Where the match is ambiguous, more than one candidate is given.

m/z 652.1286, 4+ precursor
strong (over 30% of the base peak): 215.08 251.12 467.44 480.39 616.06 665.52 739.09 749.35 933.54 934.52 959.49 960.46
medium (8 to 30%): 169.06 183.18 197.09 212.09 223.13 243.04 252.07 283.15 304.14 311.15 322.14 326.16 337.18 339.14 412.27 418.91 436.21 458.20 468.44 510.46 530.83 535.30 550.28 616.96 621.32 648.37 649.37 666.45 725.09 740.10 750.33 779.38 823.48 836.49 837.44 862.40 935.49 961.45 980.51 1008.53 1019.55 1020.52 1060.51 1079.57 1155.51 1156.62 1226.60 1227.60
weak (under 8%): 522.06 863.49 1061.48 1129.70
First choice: HLAPPGLHPVPGGVFPVPPAAVVLMK(+8)
Confidence: very strong, 99%
Could also be: nothing close
Formula: C119[13C]6H197N29[15N]2O27S; Error: -0.2 ppm; Matched intensity: 45%; Backbone bonds with an ion: 9 of 25; From protein: Cleavage stimulation factor subunit 3 (CSTF3, Q12996); Species: Homo sapiens; Precursor neutral mass: 2604.485 Da; Residues whose order the peaks leave open: H1-L2, P4-H8, P9-V10, P11-G13, P16-V17, P19-K26
Matched peaks:
223.13: a2
251.12: b2
304.14: b3-H2O
322.14: b3
412.27: b8^2+
418.91: y8^2+
467.44: y9^2+
510.46: b10^2+
616.06: b13^2+
665.52: b14^2+
739.09: b15^2+
823.48: b8 or y25^3+
836.49: y8
837.44: y8 iso1
933.54: y9
934.52: y9 iso1
1019.55: b10
1020.52: b10 iso1
1129.70: y11

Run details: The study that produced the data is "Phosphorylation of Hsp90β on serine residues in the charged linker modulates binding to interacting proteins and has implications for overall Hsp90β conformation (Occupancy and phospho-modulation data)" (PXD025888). Source organism: Homo sapiens. Note that the instrument was Orbitrap Fusion. Fragment masses are of low resolution, good to about 0.5 m/z.